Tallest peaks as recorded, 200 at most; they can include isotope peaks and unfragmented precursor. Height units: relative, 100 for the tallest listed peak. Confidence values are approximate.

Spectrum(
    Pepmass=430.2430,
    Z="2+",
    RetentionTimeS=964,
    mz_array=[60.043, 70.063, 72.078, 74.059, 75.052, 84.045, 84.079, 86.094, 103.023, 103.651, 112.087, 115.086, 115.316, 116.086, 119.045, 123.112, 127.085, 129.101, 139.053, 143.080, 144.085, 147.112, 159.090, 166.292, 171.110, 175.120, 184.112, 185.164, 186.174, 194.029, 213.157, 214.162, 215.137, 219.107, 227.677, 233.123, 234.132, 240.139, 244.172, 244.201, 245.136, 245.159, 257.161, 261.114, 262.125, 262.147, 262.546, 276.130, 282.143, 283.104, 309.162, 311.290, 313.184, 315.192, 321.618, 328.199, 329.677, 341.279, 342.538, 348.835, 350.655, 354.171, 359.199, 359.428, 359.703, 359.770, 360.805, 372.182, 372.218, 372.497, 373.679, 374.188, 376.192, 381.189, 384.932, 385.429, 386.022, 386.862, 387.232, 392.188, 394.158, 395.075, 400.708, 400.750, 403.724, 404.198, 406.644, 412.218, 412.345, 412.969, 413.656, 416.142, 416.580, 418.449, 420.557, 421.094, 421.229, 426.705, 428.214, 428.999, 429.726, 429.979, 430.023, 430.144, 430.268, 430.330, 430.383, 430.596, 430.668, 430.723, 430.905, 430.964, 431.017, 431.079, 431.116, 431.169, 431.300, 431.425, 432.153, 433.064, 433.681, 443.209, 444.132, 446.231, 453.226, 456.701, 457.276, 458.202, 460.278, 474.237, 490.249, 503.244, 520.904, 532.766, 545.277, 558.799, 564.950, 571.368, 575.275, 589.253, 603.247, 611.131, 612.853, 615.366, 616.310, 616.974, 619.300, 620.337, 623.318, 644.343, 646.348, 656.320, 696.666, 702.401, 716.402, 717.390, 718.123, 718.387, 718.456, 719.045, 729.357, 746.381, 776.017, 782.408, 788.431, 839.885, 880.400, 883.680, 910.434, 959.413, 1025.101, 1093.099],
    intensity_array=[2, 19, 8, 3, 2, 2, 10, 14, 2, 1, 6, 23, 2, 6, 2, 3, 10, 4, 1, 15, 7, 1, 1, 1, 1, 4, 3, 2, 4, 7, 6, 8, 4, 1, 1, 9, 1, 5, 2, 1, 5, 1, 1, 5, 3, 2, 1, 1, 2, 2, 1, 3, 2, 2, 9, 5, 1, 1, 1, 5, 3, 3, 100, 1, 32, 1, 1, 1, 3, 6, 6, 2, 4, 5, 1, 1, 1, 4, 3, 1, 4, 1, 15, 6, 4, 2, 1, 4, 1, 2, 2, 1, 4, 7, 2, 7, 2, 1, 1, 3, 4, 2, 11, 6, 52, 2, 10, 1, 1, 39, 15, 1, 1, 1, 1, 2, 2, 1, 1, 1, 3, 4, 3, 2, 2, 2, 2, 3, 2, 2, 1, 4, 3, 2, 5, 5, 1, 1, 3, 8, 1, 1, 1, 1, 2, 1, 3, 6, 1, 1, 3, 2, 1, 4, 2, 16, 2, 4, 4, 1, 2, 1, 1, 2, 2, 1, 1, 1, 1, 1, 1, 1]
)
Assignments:
147.112 → y1
457.276 → y5
620.337 → y6
717.390 → y7
359.199 → y7(2+)
788.431 → y8
143.080 → b2
240.139 → b3
474.237 → b5
545.277 → b6
616.310 → b7
129.101 → y1-H2O
115.086 → a2
421.229 → precursor-H2O(2+)
70.063 → P immonium
84.079 → K-NH3 immonium
359.703 → y7(2+)+i
Best match: AAPYAAAPK
P(correct): 90%
Molecular formula: C40H62N10O11
Theoretical neutral mass: 858.4600 Da
Precursor error: +13.4 ppm
Protein match: RNA and export factor-binding protein 2 (L484_001844, W9QZL4)
Position in protein: 48-56
Order not fixed by the main ion series: none

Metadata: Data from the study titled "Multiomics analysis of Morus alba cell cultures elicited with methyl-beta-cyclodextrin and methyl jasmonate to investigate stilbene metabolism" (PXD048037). Sample species: Morus alba. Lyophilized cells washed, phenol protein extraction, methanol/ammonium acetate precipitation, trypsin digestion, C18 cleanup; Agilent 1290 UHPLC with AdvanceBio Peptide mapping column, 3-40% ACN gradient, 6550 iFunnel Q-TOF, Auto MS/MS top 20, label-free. Recorded for this sample: material: suspension culture cells; extract: total protein, phenol extraction, tryptic digest. Proteins were proteolysed with trypsin. The instrument was 6550 iFunnel Q-TOF LC/MS, and the fragmentation method was CID.